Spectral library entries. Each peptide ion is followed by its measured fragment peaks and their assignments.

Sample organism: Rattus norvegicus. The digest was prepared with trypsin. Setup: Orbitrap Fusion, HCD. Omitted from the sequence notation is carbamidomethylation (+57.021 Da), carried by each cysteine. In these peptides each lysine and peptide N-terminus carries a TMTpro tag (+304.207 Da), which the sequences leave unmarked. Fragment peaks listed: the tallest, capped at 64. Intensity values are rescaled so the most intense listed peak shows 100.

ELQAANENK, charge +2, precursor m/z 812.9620
173.150 | 4%
176.160 | 3%
179.170 | 3%
212.390 | 5%
212.414 | 11%
212.421 | 23%
230.170 | 34%
232.177 | 7%
233.181 | 17%
242.150 | 3% "internal LQ"
244.093 | 3% "internal NE"
261.156 | 3%
304.231 | 3%
305.214 | 45% "intact tag"
313.187 | 2% "internal LQA"
323.225 | 7%
388.288 | 24%
390.304 | 4%
406.262 | 23% "a1"
418.298 | 8%
434.257 | 100% "b1"
451.320 | 33% "y1"
497.199 | 3%
519.346 | 12% "a2"
547.341 | 48% "b2"
564.368 | 10%
565.363 | 34% "y2"
647.406 | 10% "a3"
648.388 | 3%
657.390 | 3% "b3-H2O"
674.397 | 2%
675.400 | 62% "b3"
694.406 | 15% "y3"
718.348 | 3%
718.442 | 8% "a4"
728.428 | 3% "b4-H2O"
746.437 | 45% "b4"
749.437 | 16%
789.477 | 5% "a5"
791.421 | 5% "y4-NH3"
804.447 | 4% "parent-NH3 2+"
808.449 | 16% "y4"
817.475 | 27% "b5"
879.486 | 19% "y5"
931.519 | 12% "b6"
933.497 | 3% "y6-NH3"
950.523 | 17% "y6"
1060.562 | 14% "b7"
1078.579 | 4% "y7"
1174.600 | 8% "b8"
1175.588 | 8%
1191.663 | 4% "y8"
1192.608 | 3%
1320.705 | 3%
1393.747 | 3%
1435.743 | 2%
1446.758 | 5%
1450.761 | 4%
1452.771 | 6%
1463.781 | 11%
1464.779 | 17%
1467.783 | 6%
1468.793 | 9%
1469.798 | 12%
Posterior probability: 0.99